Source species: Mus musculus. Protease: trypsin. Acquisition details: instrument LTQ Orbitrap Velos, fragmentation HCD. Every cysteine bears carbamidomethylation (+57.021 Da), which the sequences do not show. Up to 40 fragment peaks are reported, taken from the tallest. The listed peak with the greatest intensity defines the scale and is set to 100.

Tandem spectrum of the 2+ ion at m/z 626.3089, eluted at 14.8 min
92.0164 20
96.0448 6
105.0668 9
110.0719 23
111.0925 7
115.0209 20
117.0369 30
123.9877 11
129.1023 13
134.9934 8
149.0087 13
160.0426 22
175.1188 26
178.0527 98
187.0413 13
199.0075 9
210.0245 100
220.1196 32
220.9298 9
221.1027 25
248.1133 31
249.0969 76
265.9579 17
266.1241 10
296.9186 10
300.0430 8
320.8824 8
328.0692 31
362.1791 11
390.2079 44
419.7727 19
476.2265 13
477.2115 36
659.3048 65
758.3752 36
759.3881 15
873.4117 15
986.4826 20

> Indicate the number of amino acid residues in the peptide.
Number of residues: 11.

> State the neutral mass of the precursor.
The calculation (m/z − 1.00728) × 2 returns 1250.603 Da.

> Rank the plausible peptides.
QHLDVPGDSQR
Chance of being right: 99%

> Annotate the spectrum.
{"immonium H": 110.0719, "y(1)": 175.1188, "b(2)-H2O": 248.1133, "b(2)-NH3": 249.0969, "b(2)": 266.1241, "b(3)-NH3": 362.1791, "y(3)": 390.2079, "b(4)-H2O": 476.2265, "b(4)-NH3": 477.2115, "y(6)": 659.3048, "y(7)": 758.3752, "y(8)": 873.4117, "y(9)": 986.4826}

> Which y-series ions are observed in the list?
y1, y3, y6, y7, y8 and y9.

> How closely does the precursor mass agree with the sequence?
The calculated m/z is 626.3075, so the error is +2.3 ppm.

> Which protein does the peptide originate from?
Sorbin and SH3 domain-containing protein 2 (Sorbs2, Q3UTJ2), residues 420 to 430.

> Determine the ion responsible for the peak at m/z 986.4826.
The m/z 986.4826 peak is y(9), meaning the last 9 residues (LDVPGDSQR), charge 1+.